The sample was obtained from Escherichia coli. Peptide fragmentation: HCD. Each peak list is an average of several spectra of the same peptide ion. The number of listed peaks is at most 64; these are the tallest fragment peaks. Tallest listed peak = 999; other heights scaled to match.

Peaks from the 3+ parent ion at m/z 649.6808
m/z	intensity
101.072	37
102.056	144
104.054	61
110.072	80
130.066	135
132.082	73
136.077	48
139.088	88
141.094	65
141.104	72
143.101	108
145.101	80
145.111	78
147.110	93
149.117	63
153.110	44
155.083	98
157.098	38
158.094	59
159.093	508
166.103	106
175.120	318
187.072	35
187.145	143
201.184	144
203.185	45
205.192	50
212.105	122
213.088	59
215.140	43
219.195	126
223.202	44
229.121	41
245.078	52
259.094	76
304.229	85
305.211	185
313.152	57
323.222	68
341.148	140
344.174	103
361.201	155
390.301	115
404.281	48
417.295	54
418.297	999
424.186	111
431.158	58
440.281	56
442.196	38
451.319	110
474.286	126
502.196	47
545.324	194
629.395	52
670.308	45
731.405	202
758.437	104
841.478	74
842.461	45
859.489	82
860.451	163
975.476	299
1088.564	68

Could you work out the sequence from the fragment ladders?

The neutral mass is 1946.021 Da for the 3+ precursor at m/z 649.6808.

y ladder from the C-terminus, baseline water + proton = 19.018:
y1 175.120: +156.102 = R
y2 361.201: +186.081 = W
y3 474.286: +113.085 = L/I
y4 545.324: +71.038 = A
y5 731.405: +186.081 = W
y6 860.451: +129.046 = E
y7 975.476: +115.025 = D
y8 1088.564: +113.088 = L/I
Step from the last y ion to MH+: 858.46 = a gap, not read here

b series | from N-terminus | start H+ (1.007):
b1 418.297: +417.290 = L/I with the terminal +304.21
b? 629.395: +211.098 = a gap, perhaps N + P
b? 758.437: +129.042 = E
b? 859.489: +101.052 = T

Sequence with mass gaps: (+304.21)-L<211.098>ETLDEWALWR. L stands for leucine or isoleucine, which have the same mass.

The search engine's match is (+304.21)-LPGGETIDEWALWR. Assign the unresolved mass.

211.098 Da is PGG, whose residues add up to 211.096.
Whole peptide: calculated 1946.020 Da, measured 1946.021.

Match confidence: 0.99
Fragment matches: b1 418.30 | immonium W 159.09 | y1 175.12 | y7 975.48 | y5 731.41 | y4 545.32 | intact tag 305.21 | y6 860.45 | y2 361.20 | immonium E 102.06 | internal TI-28 187.15 | internal PGGE 341.15 | y3 474.29 | internal PGG 212.11 | a1 390.30 | b5 758.44 | y2-17 344.17 | internal PG 155.08 | b6 859.49 | b6-18 841.48 | y8 1088.56 | y1-17 158.09 | internal DEW 431.16 | b4 629.40 | internal DE 245.08 | internal DEWA 502.20 | internal TI 215.14 | internal ID 229.12 | internal PGGET 442.20 | internal GE 187.07